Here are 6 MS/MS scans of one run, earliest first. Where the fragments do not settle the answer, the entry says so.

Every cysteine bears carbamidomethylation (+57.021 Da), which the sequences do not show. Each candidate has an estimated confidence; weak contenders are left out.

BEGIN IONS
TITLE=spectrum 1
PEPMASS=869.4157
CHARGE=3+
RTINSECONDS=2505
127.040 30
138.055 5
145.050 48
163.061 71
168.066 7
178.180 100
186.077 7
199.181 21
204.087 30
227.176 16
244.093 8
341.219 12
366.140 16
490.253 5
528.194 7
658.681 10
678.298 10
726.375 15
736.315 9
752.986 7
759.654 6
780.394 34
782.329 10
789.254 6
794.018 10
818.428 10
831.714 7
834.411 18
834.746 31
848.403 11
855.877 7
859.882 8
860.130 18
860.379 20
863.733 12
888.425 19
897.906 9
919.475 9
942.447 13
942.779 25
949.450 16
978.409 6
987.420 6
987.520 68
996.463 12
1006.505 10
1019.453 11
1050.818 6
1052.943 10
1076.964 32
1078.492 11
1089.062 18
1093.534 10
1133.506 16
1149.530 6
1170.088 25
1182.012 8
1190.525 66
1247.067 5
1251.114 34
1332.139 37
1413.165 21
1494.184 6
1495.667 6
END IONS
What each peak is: y21++ 1190.525, y19++ 1076.964, a2 199.181, y7 888.425, b2 227.176, y20++ 1133.506, precursor-NH3+++ 863.733, b3 341.219, y18++ 1019.453, y21+++ 794.018, y16++ 897.906, y21-NH3++ 1182.012, y22+++ 831.714, y22++ 1247.067
Peptide: IINLDNESQTTSSSNNEKPEQ[+0.9840]EK
Estimated probability: 0.40
Other candidates: IINLDNESQTTSSSNN[+0.9840]EKPEQEK 0.15; IINLDNESQTTSSSN[+0.9840]NEKPEQEK 0.15; IINLDNESQ[+0.9840]TTSSSNNEKPEQEK 0.10
The doubt is over which residue is modified.
Observed mass: 2605.225 Da

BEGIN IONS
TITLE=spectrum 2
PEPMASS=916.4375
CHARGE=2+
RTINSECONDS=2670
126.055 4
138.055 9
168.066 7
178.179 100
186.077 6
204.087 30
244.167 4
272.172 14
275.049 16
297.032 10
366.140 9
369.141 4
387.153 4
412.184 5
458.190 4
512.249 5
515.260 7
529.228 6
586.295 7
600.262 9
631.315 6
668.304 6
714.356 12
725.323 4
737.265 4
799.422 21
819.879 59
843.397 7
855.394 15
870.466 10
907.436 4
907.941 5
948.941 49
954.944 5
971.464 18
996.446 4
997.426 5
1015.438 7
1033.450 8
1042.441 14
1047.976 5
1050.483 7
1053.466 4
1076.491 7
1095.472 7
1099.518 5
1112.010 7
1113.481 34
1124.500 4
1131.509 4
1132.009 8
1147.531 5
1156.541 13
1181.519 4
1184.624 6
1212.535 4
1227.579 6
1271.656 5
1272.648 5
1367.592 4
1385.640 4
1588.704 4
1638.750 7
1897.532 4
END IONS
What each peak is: b12-NH3 1113.481, y7 799.422, y15-H2O++ 714.356, y8 870.466, b11 1033.450, y17-NH3++ 843.397, b11-H2O 1015.438, y12 1184.624, precursor-H2O++ M+1 907.941, y13 1271.656, b3 387.153, y2 244.167, b16 1588.704, b3-H2O 369.141, precursor-H2O++ 907.436
Peptide: EQESSSGGSLAPTVQ[+0.9840]EPK
Estimated probability: 0.50
Observed mass: 1830.860 Da

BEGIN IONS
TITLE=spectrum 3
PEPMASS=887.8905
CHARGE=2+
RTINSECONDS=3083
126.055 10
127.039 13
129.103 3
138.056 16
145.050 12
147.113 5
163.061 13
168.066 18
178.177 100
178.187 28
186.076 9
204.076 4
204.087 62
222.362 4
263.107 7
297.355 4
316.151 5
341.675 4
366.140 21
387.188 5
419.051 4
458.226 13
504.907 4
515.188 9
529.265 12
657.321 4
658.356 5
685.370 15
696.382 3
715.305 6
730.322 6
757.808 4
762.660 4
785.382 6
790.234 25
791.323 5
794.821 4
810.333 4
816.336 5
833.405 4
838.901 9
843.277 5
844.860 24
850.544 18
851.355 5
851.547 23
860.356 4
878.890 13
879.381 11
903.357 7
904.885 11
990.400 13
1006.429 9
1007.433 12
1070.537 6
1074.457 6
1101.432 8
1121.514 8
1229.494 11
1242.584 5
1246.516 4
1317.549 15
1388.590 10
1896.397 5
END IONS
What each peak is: y12 1317.549, b5 458.226, y9 990.400, precursor-H2O++ 878.890, b6 529.265, precursor-NH3++ 879.381, y11-NH3 1229.494, y13 1388.590, y4 515.188, precursor-H3PO4++ 838.901, y10-NH3 1101.432, y6 715.305, y14++ 730.322, b8 785.382, y1 147.113, b3 316.151, b13-H2O 1242.584, b4 387.188, y11 1246.516, b7 657.321, y1-H2O 129.103
Peptide: SDIAAAQQSGMSLSNS[+79.9663]K
Estimated probability: 0.60
Other candidates: SDIAAAQQSGMSLS[+79.9663]NSK 0.35
The doubt is over which residue is modified.
Organism: Mus musculus; Observed mass: 1773.766 Da

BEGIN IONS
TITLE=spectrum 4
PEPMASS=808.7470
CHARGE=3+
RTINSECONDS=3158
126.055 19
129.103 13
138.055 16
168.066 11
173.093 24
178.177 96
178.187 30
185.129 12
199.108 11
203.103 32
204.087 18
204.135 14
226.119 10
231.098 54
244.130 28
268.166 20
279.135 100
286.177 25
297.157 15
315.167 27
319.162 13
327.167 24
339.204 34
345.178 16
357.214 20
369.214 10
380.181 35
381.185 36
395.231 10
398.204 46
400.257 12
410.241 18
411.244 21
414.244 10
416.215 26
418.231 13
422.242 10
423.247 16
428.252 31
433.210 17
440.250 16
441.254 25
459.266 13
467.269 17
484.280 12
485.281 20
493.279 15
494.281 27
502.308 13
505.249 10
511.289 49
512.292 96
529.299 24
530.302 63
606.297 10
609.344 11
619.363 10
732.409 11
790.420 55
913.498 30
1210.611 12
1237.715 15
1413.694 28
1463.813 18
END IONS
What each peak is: y10-H2O++ 512.292, b2 231.098, a2 203.103, y9 913.498, y14 1463.813, y12 1237.715, y2 204.135, y4 418.231, y3 319.162, y1-H2O 129.103, y14++ 732.409, y12++ 619.363
Peptide: TEVSEANTEPEPVKPEGLVVN[+0.9840]GK
Estimated probability: 0.90
Theoretical neutral mass: 2423.2068 Da; Organism: Mus musculus; Observed mass: 2423.219 Da

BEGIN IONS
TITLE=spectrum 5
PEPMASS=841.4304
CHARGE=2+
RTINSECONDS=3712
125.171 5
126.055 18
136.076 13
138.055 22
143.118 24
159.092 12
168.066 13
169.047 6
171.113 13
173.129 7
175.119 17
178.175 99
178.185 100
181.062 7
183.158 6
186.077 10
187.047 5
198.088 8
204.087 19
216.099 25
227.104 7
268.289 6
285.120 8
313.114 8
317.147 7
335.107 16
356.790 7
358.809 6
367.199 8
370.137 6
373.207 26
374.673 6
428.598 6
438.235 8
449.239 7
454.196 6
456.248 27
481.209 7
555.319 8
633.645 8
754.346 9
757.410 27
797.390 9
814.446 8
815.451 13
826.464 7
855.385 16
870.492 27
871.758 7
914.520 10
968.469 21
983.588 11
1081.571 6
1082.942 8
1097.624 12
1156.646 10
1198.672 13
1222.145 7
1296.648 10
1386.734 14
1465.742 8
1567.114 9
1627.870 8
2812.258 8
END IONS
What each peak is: y7-H3PO4 757.410, y8-H3PO4 870.492, y4-H3PO4 456.248, y3 373.207, a2 143.118, y8 968.469, y7 855.385, y11-H3PO4 1198.672, b2 171.113, y10-H3PO4 1097.624, y9-H3PO4 983.588, y11 1296.648, y6 754.346, y5-H3PO4 555.319, internal-SQT 317.147, y9 1081.571
Peptide: GISQTNLITTVT[+79.9663]PEK
Estimated probability: 0.99
Theoretical neutral mass: 1680.8335 Da; Observed mass: 1680.846 Da

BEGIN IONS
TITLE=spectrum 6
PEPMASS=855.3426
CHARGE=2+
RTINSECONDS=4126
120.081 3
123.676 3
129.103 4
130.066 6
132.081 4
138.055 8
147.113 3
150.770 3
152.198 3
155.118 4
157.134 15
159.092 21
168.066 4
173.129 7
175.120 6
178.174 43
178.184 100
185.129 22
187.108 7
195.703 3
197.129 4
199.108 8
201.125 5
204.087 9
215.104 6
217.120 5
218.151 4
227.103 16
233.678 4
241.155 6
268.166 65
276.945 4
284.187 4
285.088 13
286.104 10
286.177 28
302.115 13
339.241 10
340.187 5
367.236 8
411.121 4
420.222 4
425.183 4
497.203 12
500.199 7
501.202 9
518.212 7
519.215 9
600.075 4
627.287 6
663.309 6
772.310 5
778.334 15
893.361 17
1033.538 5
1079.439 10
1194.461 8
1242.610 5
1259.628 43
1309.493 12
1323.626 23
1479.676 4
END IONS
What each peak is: imm(W) 159.092, y8 893.361, y7 778.334, b2 302.115, y11 1309.493, y9 1079.439, y10 1194.461, y1 175.120, y6 663.309, y4 420.222
Peptide: WDVDDWDN[+0.9840]ENSSAR
Estimated probability: 0.95
Theoretical neutral mass: 1708.6601 Da; Observed mass: 1708.671 Da

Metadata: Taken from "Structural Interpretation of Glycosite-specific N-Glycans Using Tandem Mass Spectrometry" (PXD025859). Proteins reduced (DTT), alkylated (iodoacetamide), trypsin digested twice, desalted on C18/HLB; intact glycopeptides enriched by Oasis MAX and/or ZIC-HILIC in different orders; some treated with exoglycosidases; LC-MS/MS on Orbitrap Fusion Lumos with stepped collision energy. Experimental condition: organism: Mus musculus; material: brain; treatment: fucosidase. Protease used: trypsin. Mass spectrometer: Orbitrap Fusion Lumos. Fragmentation method: HCD.